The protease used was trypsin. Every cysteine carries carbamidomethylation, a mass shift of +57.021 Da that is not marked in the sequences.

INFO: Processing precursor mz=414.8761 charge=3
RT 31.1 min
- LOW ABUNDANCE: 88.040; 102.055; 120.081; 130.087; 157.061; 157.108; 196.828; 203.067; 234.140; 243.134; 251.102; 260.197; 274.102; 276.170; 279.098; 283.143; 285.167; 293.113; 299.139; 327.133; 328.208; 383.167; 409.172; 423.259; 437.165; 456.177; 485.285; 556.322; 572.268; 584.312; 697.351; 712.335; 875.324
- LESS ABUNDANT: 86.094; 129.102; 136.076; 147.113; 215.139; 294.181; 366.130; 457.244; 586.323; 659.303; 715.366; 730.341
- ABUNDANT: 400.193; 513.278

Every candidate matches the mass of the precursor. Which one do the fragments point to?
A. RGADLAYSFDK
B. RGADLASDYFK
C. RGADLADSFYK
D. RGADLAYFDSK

B, sequence RGADLASDYFK. Matched b and y ion counts: 7 for A, 10 for B, 8 for C and 7 for D.

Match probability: 0.99
Fragment annotation:
| m/z | ion |
|---|---|
| 147.11 | y1 |
| 294.18 | y2 |
| 457.24 | y3 |
| 572.27 | y4 |
| 659.30 | y5 |
| 730.34 | y6 |
| 285.17 | b3 |
| 400.19 | b4 |
| 513.28 | b5 |
| 584.31 | b6 |
| 129.10 | y1-H2O |
| 130.09 | y1-NH3 |
| 276.17 | y2-H2O |
| 712.34 | y6-H2O |
| 383.17 | b4-NH3 |
| 485.29 | a5 |
| 556.32 | a6 |
| 203.07 | int. SD |
| 251.10 | int. DY-CO |
| 274.10 | int. ASD |
| 279.10 | int. DY |
| 366.13 | int. SDY |
| 437.17 | int. ASDY |
| 88.04 | immonium D |
| 120.08 | immonium F |
| 136.08 | immonium Y |